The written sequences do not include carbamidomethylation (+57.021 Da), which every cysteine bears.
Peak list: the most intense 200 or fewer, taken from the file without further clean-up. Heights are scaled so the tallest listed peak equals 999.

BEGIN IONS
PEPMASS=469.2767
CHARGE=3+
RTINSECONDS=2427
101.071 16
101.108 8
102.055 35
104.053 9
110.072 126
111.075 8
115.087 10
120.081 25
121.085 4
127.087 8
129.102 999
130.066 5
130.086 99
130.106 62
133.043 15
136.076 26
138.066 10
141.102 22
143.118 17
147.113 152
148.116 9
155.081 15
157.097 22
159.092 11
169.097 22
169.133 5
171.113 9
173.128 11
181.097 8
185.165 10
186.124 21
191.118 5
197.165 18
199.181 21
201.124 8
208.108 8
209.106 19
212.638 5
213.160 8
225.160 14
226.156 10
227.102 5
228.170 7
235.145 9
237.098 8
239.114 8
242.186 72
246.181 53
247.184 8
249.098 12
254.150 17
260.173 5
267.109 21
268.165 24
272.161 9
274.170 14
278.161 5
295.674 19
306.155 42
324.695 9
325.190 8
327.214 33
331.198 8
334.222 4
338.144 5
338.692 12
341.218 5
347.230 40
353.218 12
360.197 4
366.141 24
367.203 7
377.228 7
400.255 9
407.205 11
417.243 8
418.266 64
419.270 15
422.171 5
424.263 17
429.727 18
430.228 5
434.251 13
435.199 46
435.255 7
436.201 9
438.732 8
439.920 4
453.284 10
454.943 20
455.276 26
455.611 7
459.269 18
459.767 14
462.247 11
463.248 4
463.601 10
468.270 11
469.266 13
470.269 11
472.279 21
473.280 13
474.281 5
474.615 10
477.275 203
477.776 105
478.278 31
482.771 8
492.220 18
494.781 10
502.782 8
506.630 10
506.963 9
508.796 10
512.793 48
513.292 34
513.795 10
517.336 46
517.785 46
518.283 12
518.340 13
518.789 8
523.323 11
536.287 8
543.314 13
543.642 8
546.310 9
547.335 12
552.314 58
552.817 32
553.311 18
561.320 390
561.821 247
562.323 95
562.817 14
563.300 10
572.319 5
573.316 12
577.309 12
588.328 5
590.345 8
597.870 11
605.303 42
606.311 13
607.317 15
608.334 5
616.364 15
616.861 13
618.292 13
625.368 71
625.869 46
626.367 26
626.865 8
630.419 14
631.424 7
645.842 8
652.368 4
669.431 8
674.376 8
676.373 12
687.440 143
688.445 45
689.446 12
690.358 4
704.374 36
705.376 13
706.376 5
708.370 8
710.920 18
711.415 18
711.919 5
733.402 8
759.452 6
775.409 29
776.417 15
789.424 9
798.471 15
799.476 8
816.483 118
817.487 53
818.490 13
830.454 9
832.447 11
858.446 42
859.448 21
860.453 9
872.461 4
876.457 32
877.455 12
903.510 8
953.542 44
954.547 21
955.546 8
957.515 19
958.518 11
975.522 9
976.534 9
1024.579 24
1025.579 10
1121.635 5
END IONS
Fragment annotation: [(101.108, "imm(K)"), (102.055, "imm(E)"), (110.072, "imm(H)"), (111.075, "imm(H) isotope"), (129.102, "a1"), (130.086, "y1-NH3"), (130.106, "a1 isotope"), (141.102, "internal-PA-CO"), (143.118, "internal-GL-CO"), (147.113, "y1"), (148.116, "y1 isotope"), (157.097, "b1"), (169.097, "internal-PA"), (171.113, "internal-GL"), (185.165, "internal-LV-CO"), (201.124, "y4-NH3++"), (209.106, "internal-AH"), (213.160, "internal-LV"), (226.156, "internal-KP"), (228.170, "y2-H2O"), (239.114, "internal-HE-CO"), (246.181, "y2"), (247.184, "y2 isotope"), (249.098, "internal-HE-H2O"), (254.150, "internal-VAT-H2O"), (267.109, "internal-HE"), (268.165, "b2-NH3"), (272.161, "internal-VAT"), (295.674, "b5++"), (306.155, "internal-PAH"), (338.144, "internal-AHE"), (341.218, "internal-GLVA"), (347.230, "y3"), (360.197, "b6++"), (400.255, "y4-H2O"), (418.266, "y4"), (419.270, "y4 isotope"), (434.251, "internal-KPAH"), (435.199, "internal-PAHE"), (435.255, "internal-KPAH isotope"), (436.201, "internal-PAHE isotope"), (453.284, "b4"), (463.601, "prec-NH3+++"), (477.275, "y9++"), (477.776, "y9++ isotope"), (478.278, "y9++ 2nd isotope"), (492.220, "internal-PAHEG"), (494.781, "b9++"), (512.793, "y10++"), (513.292, "y10++ isotope"), (513.795, "y10++ 2nd isotope"), (517.336, "y5"), (518.340, "y5 isotope"), (552.314, "y11-H2O++"), (552.817, "y11-H2O++ isotope"), (561.320, "y11++"), (561.821, "y11++ isotope"), (562.323, "y11++ 2nd isotope"), (573.316, "b5-NH3"), (590.345, "b5"), (605.303, "internal-PAHEGL"), (606.311, "internal-PAHEGL isotope"), (616.364, "y12-H2O++"), (616.861, "y12-H2O++ isotope"), (625.368, "y12++"), (625.869, "y12++ isotope"), (626.367, "y12++ 2nd isotope"), (626.865, "y12++ 3rd isotope"), (630.419, "y6"), (631.424, "y6 isotope"), (669.431, "y7-H2O"), (687.440, "y7"), (688.445, "y7 isotope"), (689.446, "y7 2nd isotope"), (798.471, "y8-H2O"), (799.476, "y8-H2O isotope"), (816.483, "y8"), (817.487, "y8 isotope"), (818.490, "y8 2nd isotope"), (872.461, "b8-NH3"), (953.542, "y9"), (954.547, "y9 isotope"), (955.546, "y9 2nd isotope"), (1024.579, "y10"), (1025.579, "y10 isotope"), (1121.635, "y11")]
Top candidate: [Carbamyl]-LKPAHEGLVATVK
Confidence: firm
Formula: C63H108N18O18
Theoretical neutral mass: 1404.8089 Da
Source protein: Nuclear receptor corepressor 2 (NCOR2, Q9Y618)
Location: 1407-1419
Taxon: Homo sapiens

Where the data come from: Sample: Homo sapiens. The sample: strain: U2OS; treatment: untreated; time: 0 h; extract: His10-SUMO-2 conjugate purification (denaturing). The digest was prepared with trypsin. For these spectra the fragmentation method was HCD.